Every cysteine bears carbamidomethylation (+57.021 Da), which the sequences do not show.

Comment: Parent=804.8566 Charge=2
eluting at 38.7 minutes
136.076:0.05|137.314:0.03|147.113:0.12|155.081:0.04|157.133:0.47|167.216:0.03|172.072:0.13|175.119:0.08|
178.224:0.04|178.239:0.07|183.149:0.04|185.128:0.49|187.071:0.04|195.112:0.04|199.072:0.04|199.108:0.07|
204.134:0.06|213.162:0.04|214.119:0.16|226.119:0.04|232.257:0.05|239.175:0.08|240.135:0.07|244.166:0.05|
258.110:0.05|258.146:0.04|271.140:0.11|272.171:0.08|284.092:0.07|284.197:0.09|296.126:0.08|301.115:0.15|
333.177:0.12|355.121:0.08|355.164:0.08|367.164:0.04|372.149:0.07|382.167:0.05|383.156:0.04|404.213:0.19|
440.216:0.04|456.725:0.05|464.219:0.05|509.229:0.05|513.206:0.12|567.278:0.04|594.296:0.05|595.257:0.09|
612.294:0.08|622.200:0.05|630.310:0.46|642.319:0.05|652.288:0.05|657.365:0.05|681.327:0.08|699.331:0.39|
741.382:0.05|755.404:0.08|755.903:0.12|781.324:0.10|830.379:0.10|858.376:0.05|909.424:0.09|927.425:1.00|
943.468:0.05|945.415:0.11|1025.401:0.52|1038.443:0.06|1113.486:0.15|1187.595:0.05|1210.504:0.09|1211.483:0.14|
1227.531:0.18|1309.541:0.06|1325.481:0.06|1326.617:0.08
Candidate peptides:
* ALVNGEPMS[Phospho]PEAGEK 99%
Mods: phosphorylation on S9
Elemental formula: C64H106N17O27PS
Error: +5.2 ppm
Matched intensity: 63%
Bonds covered: 7 of 14
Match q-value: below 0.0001
Protein: Serine/threonine-protein kinase LMTK3 (Lmtk3, Q5XJV6)
Taxon: Mus musculus
Neutral mass: 1607.699 Da
Order not shown by the fragments: A1-L2, N4-E6, P7-S9, P10-E11, G13-E14
Interpreted peaks: 147.113 [y1], 157.133 [a2], 172.072 [internal-NG], 185.128 [b2], 187.071 [internal-GE], 213.162 [internal-LV], 214.119 [internal-VN], 258.110 [internal-EAG], 258.146 [y2-H2O], 271.140 [internal-VNG], 284.197 [b3], 301.115 [internal-NGE], 333.177 [y3], 355.164 [internal-PEAG], 404.213 [y4], 464.219 [y9-H3PO4^2], 513.206 [y9^2], 567.278 [b6-NH3], 612.294 [y6-H2O], 630.310 [y6], 699.331 [y7-H3PO4], 830.379 [y8-H3PO4], 927.425 [y9-H3PO4], 1025.401 [y9], 1113.486 [y11-H3PO4], 1227.531 [y12-H3PO4]

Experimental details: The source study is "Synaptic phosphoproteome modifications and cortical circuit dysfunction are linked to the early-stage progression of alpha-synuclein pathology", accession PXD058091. The sample is from Mus musculus. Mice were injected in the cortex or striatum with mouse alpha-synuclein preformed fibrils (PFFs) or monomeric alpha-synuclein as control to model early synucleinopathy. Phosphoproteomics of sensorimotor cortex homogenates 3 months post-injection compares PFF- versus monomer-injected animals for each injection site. Conditions of this sample: strain: C57; material: sensorimotor cortex homogenate; treatment: monomeric alpha-synuclein (control); time: 3 months post-injection; extract: phosphopeptide enrichment (PolyMAC). Enzyme: trypsin. Instrument used: Orbitrap Fusion Lumos. Fragmentation used: HCD.